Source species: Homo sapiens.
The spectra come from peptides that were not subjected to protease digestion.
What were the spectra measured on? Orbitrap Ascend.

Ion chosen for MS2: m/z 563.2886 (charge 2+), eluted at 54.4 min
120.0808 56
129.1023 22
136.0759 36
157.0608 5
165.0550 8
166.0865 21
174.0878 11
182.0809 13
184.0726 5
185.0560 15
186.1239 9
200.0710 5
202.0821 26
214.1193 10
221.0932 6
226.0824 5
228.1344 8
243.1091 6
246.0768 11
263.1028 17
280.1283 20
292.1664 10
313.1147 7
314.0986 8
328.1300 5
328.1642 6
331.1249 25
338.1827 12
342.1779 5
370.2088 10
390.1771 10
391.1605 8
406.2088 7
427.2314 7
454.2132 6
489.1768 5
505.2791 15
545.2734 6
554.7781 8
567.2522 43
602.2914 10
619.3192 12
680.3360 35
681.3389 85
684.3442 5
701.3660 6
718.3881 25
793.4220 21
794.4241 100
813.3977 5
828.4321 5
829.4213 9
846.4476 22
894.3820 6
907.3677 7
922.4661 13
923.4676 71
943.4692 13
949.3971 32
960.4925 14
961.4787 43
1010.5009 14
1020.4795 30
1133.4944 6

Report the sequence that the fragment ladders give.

The 2+ precursor ion, m/z 563.2886, has neutral mass 1124.563 Da.

b ions: N-terminus first, starting mass one proton (1.007):
b2 292.1664: +291.1591 = a gap consistent with K + Y
b3 406.2088: +114.0424 = N
b4 505.2791: +99.0703 = V
b5 619.3192: +114.0401 = N
b6 718.3881: +99.0689 = V
b7 846.4476: +128.0595 = Q
b8 960.4925: +114.0449 = N
MH+ less water exceeds the last b ion by 147.07, corresponding to F

Reading, N- to C-terminus: [gap 291.1591]NVNVQNF (unresolved stretches are given as masses).

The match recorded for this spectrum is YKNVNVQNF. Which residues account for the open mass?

YK weighs 291.158, for the gap of 291.1591.
Whole peptide: calculated 1124.561 Da, measured 1124.563.

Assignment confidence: 0.99
Matched peaks:
120.08,imm(F)
136.08,imm(Y)
166.09,y1
263.10,y2-NH3
280.13,y2
292.17,b2
328.16,internal NVN
342.18,internal NVQ
390.18,y3-H2O
391.16,y3-NH3
406.21,b3
427.23,internal NVNV
505.28,b4
554.78,p-NH3++
602.29,b5-NH3
619.32,b5
701.37,b6-NH3
718.39,b6
828.43,b7-H2O
829.42,b7-NH3
846.45,b7
943.47,b8-NH3
960.49,b8
Apparently also in the isolation window: NSELLNDRY [z=2] - y1 182.08, b2 202.08, b3 331.12, y2 338.18, y4 567.25, y5 680.34, y6 793.42, y7 922.47